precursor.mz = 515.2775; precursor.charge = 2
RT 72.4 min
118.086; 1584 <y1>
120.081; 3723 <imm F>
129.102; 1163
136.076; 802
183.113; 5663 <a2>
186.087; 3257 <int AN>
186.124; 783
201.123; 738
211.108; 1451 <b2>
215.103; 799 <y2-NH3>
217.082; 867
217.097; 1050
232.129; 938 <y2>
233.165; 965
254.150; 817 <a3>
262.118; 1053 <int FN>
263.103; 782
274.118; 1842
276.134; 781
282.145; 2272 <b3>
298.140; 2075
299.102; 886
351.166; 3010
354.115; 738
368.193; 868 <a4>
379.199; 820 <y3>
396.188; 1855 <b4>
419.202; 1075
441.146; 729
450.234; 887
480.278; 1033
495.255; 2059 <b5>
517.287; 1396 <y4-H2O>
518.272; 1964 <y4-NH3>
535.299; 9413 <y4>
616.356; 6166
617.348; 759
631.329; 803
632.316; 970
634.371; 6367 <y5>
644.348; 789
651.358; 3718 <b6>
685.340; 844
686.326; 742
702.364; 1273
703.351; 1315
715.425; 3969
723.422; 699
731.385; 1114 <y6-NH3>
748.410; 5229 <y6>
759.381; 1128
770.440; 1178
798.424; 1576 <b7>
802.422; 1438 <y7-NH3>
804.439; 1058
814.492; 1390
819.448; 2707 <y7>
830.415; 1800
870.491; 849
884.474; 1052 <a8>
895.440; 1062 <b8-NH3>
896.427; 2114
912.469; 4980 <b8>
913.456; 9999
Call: [-17.0265]-QVANVRFNV, 0.99
Modified residues: cyclisation to pyroglutamate on the N-terminus | Precursor error: +0.1 ppm | Cleavages seen: 7 of 8 | From protein: Serine/threonine-protein phosphatase 2A 65 kDa regulatory subunit A beta isoform (PPP2R1B, P30154) | Position in protein: 544-552

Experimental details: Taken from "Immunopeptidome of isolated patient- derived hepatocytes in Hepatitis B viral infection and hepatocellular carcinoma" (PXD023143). The sample material stems from Homo sapiens. The peptides were measured without protease digestion. Note that the data were acquired on Orbitrap Fusion Lumos with HCD fragmentation.